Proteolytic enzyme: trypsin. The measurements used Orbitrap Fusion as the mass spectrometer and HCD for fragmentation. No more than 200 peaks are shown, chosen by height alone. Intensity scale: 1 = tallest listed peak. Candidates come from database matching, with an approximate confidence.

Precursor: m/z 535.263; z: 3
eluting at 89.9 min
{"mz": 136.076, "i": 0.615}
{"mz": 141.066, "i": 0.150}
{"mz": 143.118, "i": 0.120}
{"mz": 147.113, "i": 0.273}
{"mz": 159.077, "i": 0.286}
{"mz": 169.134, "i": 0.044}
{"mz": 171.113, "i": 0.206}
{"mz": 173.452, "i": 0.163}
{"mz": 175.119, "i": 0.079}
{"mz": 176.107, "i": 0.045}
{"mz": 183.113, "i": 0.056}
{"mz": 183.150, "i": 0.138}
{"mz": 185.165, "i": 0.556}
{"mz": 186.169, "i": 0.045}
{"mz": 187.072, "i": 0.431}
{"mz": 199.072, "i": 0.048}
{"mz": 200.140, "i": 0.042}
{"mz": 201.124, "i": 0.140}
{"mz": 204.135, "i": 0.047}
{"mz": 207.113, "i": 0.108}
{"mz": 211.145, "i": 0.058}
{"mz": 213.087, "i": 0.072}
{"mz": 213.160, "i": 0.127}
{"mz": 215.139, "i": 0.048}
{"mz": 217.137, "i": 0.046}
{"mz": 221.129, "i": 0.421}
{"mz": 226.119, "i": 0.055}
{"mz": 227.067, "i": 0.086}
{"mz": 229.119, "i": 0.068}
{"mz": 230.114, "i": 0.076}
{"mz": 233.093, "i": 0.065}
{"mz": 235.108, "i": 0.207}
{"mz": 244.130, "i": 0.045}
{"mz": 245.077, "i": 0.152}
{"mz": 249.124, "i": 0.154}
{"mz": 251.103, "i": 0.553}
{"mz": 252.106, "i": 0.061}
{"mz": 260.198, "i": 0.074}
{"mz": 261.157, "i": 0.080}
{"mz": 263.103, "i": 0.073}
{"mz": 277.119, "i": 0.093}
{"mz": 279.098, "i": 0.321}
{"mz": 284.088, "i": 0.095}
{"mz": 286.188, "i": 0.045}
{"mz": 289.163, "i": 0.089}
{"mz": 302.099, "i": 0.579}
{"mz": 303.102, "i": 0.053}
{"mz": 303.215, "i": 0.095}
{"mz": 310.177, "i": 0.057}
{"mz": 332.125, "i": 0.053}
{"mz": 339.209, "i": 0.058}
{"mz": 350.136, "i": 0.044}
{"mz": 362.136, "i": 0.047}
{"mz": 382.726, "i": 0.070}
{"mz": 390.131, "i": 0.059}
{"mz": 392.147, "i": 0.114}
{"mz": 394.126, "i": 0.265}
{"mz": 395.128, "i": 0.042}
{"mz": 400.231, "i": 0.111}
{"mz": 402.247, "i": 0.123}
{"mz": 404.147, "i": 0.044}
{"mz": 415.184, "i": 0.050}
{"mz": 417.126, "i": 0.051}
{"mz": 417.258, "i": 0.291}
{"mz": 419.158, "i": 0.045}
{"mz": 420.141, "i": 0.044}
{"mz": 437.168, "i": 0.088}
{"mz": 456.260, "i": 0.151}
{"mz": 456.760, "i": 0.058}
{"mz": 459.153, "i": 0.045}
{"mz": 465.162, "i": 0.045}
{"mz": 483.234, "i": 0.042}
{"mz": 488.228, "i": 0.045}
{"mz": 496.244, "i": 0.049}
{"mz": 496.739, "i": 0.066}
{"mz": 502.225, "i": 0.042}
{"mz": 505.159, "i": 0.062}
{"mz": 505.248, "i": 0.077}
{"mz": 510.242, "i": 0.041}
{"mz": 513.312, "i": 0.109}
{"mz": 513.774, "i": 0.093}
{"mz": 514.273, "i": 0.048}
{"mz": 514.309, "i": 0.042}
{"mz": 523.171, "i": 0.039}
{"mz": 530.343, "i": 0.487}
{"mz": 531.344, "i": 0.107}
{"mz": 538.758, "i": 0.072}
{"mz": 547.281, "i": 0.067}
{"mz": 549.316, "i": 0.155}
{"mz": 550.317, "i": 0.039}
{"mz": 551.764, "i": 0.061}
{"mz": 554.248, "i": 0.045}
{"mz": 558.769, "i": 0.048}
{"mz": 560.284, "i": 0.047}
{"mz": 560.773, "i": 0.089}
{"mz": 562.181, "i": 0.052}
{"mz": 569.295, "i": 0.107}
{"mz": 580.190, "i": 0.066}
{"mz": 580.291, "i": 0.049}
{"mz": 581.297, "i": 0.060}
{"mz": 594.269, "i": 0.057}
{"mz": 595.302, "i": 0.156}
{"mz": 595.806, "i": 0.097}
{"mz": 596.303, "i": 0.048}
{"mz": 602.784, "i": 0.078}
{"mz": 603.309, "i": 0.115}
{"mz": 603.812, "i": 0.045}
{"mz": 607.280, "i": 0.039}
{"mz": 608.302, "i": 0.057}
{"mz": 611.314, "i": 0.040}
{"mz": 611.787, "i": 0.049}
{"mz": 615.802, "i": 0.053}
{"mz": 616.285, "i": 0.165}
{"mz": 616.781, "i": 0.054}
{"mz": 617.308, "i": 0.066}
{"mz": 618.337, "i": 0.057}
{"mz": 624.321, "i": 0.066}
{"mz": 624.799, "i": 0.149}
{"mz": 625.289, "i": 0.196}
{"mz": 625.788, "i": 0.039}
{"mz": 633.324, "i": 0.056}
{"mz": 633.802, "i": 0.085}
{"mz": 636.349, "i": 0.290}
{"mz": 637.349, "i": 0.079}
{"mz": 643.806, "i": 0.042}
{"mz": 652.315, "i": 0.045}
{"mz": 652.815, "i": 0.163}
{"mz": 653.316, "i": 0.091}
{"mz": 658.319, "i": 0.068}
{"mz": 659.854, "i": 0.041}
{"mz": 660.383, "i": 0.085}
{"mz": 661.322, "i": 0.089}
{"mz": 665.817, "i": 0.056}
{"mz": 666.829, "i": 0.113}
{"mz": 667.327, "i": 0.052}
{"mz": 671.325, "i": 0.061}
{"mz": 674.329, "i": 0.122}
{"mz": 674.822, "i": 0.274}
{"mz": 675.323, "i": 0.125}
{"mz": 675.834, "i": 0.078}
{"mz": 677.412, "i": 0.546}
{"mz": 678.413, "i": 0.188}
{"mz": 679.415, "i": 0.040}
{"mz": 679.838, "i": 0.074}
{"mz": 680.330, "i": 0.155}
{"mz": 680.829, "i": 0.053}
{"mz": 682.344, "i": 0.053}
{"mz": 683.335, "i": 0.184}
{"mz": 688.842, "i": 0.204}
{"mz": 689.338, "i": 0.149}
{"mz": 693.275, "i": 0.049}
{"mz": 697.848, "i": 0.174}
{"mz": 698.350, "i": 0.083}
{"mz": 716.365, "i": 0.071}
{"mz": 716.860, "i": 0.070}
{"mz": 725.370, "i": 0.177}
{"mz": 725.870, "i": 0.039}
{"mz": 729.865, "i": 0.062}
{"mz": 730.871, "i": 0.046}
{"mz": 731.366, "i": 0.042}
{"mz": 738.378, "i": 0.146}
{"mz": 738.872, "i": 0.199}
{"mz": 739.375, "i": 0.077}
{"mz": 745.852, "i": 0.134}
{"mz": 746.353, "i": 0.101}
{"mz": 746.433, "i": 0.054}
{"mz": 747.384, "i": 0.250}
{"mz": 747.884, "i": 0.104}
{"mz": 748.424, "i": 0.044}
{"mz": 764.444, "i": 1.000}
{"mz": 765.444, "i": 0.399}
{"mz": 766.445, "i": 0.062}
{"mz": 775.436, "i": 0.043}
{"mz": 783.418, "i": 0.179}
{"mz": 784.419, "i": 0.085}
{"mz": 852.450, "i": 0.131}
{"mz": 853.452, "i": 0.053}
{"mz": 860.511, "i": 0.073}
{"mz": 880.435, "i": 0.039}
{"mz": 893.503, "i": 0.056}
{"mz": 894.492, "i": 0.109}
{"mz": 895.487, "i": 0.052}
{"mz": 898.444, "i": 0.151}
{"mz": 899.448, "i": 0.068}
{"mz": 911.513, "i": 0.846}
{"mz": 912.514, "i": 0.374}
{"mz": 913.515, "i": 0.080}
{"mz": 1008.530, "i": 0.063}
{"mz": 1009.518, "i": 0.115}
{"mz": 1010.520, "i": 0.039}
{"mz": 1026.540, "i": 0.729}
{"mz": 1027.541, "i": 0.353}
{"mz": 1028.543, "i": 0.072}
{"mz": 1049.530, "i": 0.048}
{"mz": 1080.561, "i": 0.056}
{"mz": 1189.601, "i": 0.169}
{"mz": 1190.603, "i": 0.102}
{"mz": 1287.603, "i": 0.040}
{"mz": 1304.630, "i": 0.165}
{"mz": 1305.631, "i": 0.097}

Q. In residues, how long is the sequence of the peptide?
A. Peptide length = 13 residues.

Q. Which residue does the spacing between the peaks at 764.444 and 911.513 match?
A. The interval measures 147.069 and matches phenylalanine (F), residue mass 147.068.

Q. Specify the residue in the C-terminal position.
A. That is lysine (K).

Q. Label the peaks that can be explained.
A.
m/z 136.076: immonium Y
m/z 143.118: a2
m/z 147.113: y1
m/z 171.113: b2
m/z 284.088: int. GED-H2O
m/z 286.188: y2-NH3
m/z 302.099: int. GED
m/z 303.102: int. GED isotope
m/z 303.215: y2
m/z 332.125: int. DFS-H2O
m/z 339.209: y5++
m/z 350.136: int. DFS
m/z 382.726: y6++
m/z 394.126: int. DYD
m/z 395.128: int. DYD isotope
m/z 400.231: y3-NH3
m/z 415.184: b4
m/z 417.258: y3
m/z 456.260: y7++
m/z 456.760: y7++ isotope
m/z 465.162: int. GEDY
m/z 513.312: y4-NH3
m/z 513.774: y8++
m/z 514.273: y8++ isotope
m/z 523.171: int. EDYD
m/z 530.343: y4
m/z 531.344: y4 isotope
m/z 595.302: y9++
m/z 595.806: y9++ isotope
m/z 596.303: y9++ 2nd isotope
m/z 652.815: y10++
m/z 653.316: y10++ isotope
m/z 660.383: y5-NH3
m/z 677.412: y5
m/z 678.413: y5 isotope
m/z 679.415: y5 2nd isotope
m/z 693.275: b6
m/z 745.852: y12++
m/z 746.353: y12++ isotope
m/z 746.433: y6-H2O
m/z 764.444: y6
m/z 765.444: y6 isotope
m/z 766.445: y6 2nd isotope
m/z 893.503: y7-H2O
m/z 894.492: y7-NH3
m/z 911.513: y7
m/z 912.514: y7 isotope
m/z 913.515: y7 2nd isotope
m/z 1008.530: y8-H2O
m/z 1009.518: y8-NH3
m/z 1010.520: y8-NH3 isotope
m/z 1026.540: y8
m/z 1027.541: y8 isotope
m/z 1028.543: y8 2nd isotope
m/z 1189.601: y9
m/z 1190.603: y9 isotope
m/z 1287.603: y10-NH3
m/z 1304.630: y10
m/z 1305.631: y10 isotope

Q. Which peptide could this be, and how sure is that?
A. IGEDYDFSFLNRK
Chance of being right: 99%
Other possibilities: none

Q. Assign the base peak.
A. Ion: y6. m/z: 764.444. Corresponds to the last 6 residues (SFLNRK), charge 1+.

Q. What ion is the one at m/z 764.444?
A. The ion y6 accounts for m/z 764.444: the last 6 residues (SFLNRK), charge 1+.

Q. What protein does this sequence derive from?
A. Arginine--tRNA ligase (argS, Q8RG14), residues 101 to 113.